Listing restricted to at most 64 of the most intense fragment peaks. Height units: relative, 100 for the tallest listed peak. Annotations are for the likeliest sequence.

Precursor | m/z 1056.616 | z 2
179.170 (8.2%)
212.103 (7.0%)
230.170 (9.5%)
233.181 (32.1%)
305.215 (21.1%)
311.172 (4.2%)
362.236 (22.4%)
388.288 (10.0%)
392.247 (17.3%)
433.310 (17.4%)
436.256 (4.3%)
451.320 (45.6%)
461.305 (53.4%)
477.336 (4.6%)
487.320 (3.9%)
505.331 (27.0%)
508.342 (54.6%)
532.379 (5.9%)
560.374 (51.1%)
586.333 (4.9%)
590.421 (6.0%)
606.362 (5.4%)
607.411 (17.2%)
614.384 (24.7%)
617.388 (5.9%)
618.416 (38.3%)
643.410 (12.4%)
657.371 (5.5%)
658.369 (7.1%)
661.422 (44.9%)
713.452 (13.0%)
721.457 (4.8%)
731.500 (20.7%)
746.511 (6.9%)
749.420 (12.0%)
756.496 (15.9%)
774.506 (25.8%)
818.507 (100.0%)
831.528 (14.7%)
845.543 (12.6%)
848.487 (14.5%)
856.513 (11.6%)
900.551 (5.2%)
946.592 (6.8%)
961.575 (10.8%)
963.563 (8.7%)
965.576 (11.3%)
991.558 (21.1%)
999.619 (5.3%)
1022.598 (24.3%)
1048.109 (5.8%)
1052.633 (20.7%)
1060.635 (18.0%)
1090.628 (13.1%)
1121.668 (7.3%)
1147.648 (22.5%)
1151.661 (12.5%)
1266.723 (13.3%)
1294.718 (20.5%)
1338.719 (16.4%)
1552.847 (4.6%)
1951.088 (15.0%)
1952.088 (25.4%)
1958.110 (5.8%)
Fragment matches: 212.103 is int PN; 305.215 is whole tag; 311.172 is int PNV; 362.236 is b1; 433.310 is a2; 451.320 is y1; 461.305 is b2; 508.342 is y2; 532.379 is a3; 560.374 is b3; 607.411 is y3; 643.410 is b4-H2O; 661.422 is b4; 721.457 is y4; 746.511 is a5; 756.496 is b5-H2O; 774.506 is b5; 818.507 is y5; 831.528 is b6; 963.563 is a7; 965.576 is y6; 991.558 is b7; 1022.598 is y7; 1090.628 is b8; 1121.668 is y8; 1147.648 is b9; 1266.723 is a10; 1294.718 is b10; 1338.719 is y10; 1552.847 is y12
Peptide call: [+304.2071]-GVVTIGC[+57.0215]VGFPNVGK[+304.2071] (0.99)
PTMs: a TMTpro tag on the N-terminus, carbamidomethylation on C7 and a TMTpro tag on K15 | Bond coverage: 14 of 14 | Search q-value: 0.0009 | Organism: Homo sapiens | Precursor neutral mass: 2111.217 Da | Residues the ladder does not order: none

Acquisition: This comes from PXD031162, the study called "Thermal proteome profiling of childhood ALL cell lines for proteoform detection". The material is from Homo sapiens. The sample: material: cells; health: childhood B cell precursor acute lymphoblastic leukemia; extract: soluble protein after heat treatment; fraction: 56. The proteins were cleaved with trypsin. Instrument: Q Exactive HF, HCD.